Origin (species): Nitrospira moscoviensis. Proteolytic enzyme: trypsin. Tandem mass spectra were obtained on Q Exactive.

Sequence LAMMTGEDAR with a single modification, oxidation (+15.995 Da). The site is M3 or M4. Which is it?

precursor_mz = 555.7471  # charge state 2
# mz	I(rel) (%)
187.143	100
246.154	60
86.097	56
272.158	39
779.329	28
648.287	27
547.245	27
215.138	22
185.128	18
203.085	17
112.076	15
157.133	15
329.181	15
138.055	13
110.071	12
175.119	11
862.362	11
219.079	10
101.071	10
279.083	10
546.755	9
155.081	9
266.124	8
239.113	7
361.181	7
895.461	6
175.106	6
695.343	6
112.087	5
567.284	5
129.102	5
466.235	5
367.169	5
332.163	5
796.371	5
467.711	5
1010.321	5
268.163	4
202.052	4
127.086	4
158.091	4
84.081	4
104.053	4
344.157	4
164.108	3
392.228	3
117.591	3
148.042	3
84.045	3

The site of modification is M3; the peptide is LAM[+15.9949]MTGEDAR. The fragment evidence, b3 at 332.163 and y7 at 779.329, agrees with M3 but not with M4.

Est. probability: 99%
Fragment ions:
84.045: imm(E-H2O)
86.097: imm(L/I)
104.053: imm(M)
112.087: imm(R-NH3)
157.133: a2
158.091: y1-NH3
175.119: y1
185.128: b2
246.154: y2
268.163: b3-CH4SO
332.163: b3
344.157: y3-NH3
361.181: y3
547.245: y5
648.287: y6
779.329: y7
862.362: y8-CH4SO